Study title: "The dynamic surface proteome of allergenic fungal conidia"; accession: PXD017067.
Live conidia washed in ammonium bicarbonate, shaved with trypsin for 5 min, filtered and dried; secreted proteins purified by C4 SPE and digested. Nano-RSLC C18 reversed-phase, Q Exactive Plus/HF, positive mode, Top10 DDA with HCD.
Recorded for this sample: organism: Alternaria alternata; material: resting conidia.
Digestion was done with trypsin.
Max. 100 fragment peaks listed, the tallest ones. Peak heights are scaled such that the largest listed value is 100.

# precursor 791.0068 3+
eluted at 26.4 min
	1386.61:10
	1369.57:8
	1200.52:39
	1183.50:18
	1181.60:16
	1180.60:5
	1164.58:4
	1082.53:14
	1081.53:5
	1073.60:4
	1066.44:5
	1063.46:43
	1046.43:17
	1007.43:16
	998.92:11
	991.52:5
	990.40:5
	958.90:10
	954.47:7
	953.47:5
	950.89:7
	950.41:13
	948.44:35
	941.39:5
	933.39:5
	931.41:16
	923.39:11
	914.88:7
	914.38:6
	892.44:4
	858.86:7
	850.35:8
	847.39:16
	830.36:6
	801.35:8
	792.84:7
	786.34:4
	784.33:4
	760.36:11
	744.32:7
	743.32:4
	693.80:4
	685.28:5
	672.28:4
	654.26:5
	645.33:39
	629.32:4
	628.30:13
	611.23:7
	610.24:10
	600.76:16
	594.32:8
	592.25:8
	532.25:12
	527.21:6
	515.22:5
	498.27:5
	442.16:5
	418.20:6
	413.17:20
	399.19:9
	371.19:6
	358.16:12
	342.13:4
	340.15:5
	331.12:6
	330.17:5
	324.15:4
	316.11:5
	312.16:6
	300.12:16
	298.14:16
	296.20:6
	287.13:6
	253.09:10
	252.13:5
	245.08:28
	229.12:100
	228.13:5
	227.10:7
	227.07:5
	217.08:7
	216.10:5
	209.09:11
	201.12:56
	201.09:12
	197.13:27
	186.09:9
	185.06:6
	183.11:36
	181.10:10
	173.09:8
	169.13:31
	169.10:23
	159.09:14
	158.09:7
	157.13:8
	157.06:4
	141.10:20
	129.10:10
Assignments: 418.20 (y3 +REN); 532.25 (y4 +N); 645.33 (y5 +L); 760.36 (y6 +D); 847.39 (y7 +S); 948.44 (y8 +T); 1063.46 (y9 +D); 1200.52 (y10 +H); 600.76 (y10++); 1386.61 (y11 +W); 693.80 (y11++); 801.35 (y13++ +NT); 858.86 (y14++ +D); 923.39 (y15++ +E); 958.90 (y16++ +A); 1007.43 (y17++ +P); 229.12 (b2 +LD); 358.16 (b3 +E); 245.08 (y2-NH3); 201.09 (y3-NH3++); 515.22 (y4-NH3); 628.30 (y5-NH3); 830.36 (y7-NH3); 931.41 (y8-NH3); 1046.43 (y9-NH3); 1183.50 (y10-NH3); 592.25 (y10-NH3++); 1369.57 (y11-NH3); 792.84 (y13-NH3++); 850.35 (y14-NH3++); 914.38 (y15-H2O++); 914.88 (y15-NH3++); 998.92 (y17-NH3++); 340.15 (b3-H2O); 201.12 (a2); 330.17 (a3); 141.10 (int PA-CO); 169.10 (int PA); 209.09 (int EP-H2O); 216.10 (int NT); 217.08 (int DT); 227.10 (int EP); 228.13 (int LN); 253.09 (int HD); 298.14 (int EPA); 316.11 (int AED); 331.12 (int DNT); 342.13 (int DEP); 413.17 (int DEPA); 527.21 (int PAEDN); 159.09 (immonium W)
Leading candidate: LDEPAEDNTWHDTSDLNREN (confidence 0.99)
Mods: none; Molecular formula: C97H143N29O41; Calculated monoisotopic mass: 2369.9996 Da; Intensity explained: 66%; Source protein: Uncharacterized protein (AA0117_g10769, A0A177DVY5); Position in protein: 179-198; Measured neutral mass: 2369.999 Da; Termini: one end was not made by the enzyme; Order taken from the database: L1-D2, N8-T9, R18-N20